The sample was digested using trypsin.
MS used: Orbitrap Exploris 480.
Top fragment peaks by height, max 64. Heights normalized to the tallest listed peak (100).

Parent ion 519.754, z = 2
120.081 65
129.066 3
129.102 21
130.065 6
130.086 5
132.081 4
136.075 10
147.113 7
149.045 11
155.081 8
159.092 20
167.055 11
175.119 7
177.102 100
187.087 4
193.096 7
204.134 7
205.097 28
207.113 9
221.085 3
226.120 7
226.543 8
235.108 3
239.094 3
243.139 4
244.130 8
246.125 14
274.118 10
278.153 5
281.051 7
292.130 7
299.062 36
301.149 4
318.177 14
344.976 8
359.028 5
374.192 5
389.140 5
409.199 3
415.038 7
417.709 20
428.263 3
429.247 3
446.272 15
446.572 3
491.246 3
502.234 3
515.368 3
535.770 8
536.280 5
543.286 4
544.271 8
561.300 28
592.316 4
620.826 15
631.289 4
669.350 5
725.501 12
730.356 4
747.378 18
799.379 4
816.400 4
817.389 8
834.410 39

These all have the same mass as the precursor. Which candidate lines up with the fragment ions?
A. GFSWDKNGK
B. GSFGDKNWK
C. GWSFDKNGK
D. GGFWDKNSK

Answer A: GFSWDKNGK.

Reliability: 99%
Peak identities: 120.081 imm(F); 129.102 y1-H2O; 130.086 y1-NH3; 147.113 y1; 159.092 imm(W); 177.102 a2; 187.087 b2-H2O; 204.134 y2; 205.097 b2; 207.113 int. FS-CO; 235.108 int. FS; 244.130 int. DK; 274.118 b3-H2O; 292.130 b3; 301.149 y3-NH3; 318.177 y3; 374.192 y6 2+; 409.199 y7-NH3 2+; 417.709 y7 2+; 428.263 y4-H2O; 429.247 y4-NH3; 446.272 y4; 491.246 y8 2+; 543.286 y5-H2O; 544.271 y5-NH3; 561.300 y5; 730.356 y6-NH3; 747.378 y6; 816.400 y7-H2O; 817.389 y7-NH3; 834.410 y7